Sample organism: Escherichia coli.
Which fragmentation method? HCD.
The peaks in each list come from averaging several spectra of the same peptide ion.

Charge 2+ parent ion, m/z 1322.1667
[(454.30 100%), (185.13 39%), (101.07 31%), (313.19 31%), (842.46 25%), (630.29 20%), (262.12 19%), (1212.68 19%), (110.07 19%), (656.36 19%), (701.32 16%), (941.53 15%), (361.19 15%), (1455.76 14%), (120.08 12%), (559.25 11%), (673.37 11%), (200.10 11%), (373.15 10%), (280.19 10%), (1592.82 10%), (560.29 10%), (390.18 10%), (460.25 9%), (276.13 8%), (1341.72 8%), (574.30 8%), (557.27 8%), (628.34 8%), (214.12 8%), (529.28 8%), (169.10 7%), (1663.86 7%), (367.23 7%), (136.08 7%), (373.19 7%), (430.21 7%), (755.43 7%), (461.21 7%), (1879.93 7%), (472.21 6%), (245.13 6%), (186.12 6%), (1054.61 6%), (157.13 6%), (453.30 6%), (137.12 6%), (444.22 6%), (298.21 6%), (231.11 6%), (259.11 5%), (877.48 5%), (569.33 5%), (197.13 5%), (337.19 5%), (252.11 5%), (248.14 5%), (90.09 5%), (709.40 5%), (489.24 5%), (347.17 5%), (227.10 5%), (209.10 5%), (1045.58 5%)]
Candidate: IAQFNVVSEAHN[Deamidated]EGTIVSVSDGVIR[Deamidated] (confidence 0.90)
Chemical formula: C114H183N31O41 | Intensity explained: 31% | Bonds covered: 6 of 24 | Protein: ATP synthase subunit alpha (atpA, P0ABB0) | Residues: 16-40 | Species: Escherichia coli | Stretches of unproven order: I1-A2, V7-T15, I16-R25
What each peak is: 101.07 (immonium Q), 110.07 (immonium H), 120.08 (immonium F), 157.13 (a2), 185.13 (b2), 313.19 (b3), 347.17 (int. AQF), 361.19 (int. FNV), 390.18 (int. QFN), 460.25 (b4), 461.21 (int. AQFN), 489.24 (int. QFNV), 557.27 (b5-NH3), 574.30 (b5), 673.37 (b6), 1045.58 (y10), 1879.93 (b18-H2O)